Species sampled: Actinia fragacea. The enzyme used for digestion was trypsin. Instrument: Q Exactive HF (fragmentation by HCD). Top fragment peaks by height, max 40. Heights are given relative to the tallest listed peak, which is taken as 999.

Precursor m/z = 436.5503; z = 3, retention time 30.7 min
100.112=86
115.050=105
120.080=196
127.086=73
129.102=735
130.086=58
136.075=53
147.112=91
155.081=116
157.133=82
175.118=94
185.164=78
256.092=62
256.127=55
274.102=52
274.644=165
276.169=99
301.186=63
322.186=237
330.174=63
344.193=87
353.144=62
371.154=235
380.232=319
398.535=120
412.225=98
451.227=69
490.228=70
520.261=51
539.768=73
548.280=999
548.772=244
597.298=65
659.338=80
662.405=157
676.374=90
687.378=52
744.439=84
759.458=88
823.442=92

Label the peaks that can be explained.
mz,ion
175.118,y1
322.186,y2
451.227,y3
548.280,y4
274.644,y4++
676.374,y5
823.442,y6
412.225,y6++
520.261,y8++
548.772,y9++
597.298,y10++
398.535,y10+++
115.050,b2
330.174,y5-NH3++
539.768,y9-H2O++
127.086,int. GP-CO
155.081,int. GP
256.092,int. GTD-H2O
256.127,int. PGT
274.102,int. GTD
276.169,int. FK
371.154,int. PGTD
120.080,imm. F

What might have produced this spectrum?
#1 GGPGTDFKPEFR (very strong)